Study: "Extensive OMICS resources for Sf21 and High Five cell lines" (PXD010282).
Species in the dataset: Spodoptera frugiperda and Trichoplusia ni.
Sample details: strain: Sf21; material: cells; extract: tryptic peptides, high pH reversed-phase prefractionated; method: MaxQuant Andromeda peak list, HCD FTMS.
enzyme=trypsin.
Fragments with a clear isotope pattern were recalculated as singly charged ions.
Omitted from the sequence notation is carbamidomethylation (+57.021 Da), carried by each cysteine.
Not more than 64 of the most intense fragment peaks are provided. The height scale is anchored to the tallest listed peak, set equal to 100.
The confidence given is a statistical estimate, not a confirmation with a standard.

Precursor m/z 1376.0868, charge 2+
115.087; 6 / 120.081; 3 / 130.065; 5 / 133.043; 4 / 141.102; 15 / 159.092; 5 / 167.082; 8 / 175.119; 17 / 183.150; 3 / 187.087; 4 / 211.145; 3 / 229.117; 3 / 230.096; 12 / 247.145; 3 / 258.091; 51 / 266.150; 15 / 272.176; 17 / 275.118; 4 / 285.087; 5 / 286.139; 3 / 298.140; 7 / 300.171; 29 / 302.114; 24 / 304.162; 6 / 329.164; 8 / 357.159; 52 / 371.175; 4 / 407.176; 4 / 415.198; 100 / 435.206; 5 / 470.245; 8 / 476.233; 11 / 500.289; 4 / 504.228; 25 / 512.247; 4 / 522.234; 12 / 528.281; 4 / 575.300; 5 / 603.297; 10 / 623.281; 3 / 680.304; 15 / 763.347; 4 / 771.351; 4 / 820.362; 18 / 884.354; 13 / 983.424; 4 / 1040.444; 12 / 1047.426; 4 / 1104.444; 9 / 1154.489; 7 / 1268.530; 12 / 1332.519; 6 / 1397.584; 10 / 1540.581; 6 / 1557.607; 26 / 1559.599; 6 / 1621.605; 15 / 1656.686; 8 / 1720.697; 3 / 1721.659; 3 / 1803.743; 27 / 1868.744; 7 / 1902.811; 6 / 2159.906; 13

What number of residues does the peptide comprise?
A total of 23 residues.

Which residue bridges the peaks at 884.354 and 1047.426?
The gap equals 163.072 and corresponds to tyrosine (Y), which has a residue mass of 163.063.

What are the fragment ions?
| m/z | ion |
|---|---|
| 175.12 | y1 +R |
| 304.16 | y2 +E |
| 435.21 | y3 +M |
| 522.23 | y4 +S |
| 623.28 | y5 +T |
| 680.30 | y6 +G |
| 884.35 | y8 +GM[+15.9949] |
| 1047.43 | y9 +Y |
| 1104.44 | y10 +G |
| 1332.52 | y12 +NN |
| 1621.61 | y14 +CE |
| 300.17 | b2 +LW |
| 415.20 | b3 +D |
| 528.28 | b4 +L |
| 504.23 | y4-H2O |
| 820.36 | y8-CH4SO |
| 983.42 | y9-CH4SO |
| 1040.44 | y10-CH4SO |
| 1154.49 | y11-CH4SO |
| 1268.53 | y12-CH4SO |
| 1397.58 | y13-CH4SO |
| 1557.61 | y14-CH4SO |
| 1803.74 | y16-CH4SO |
| 1902.81 | y17-CH4SO |
| 2159.91 | y19-CH4SO |
| 272.18 | a2 |
| 500.29 | a4 |
| 357.16 | int. PCV |
| 371.18 | int. LPC |
| 407.18 | int. CVF |
| 470.25 | int. LPCV |
| 512.25 | int. WDLP |
| 603.30 | int. PCVFV |
| 120.08 | immonium F |
| 133.04 | immonium C(cam) |
| 159.09 | immonium W |

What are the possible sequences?
LWDLPCVFVCENNGYGM[+15.9949]GTSMER
Confidence: 99%
Other possibilities: none in contention

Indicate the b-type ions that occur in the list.
b2, b3 and b4.

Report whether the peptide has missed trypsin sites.
None present.

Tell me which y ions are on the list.
y1, y2, y3, y4, y5, y6, y8, y9, y10, y12 and y14.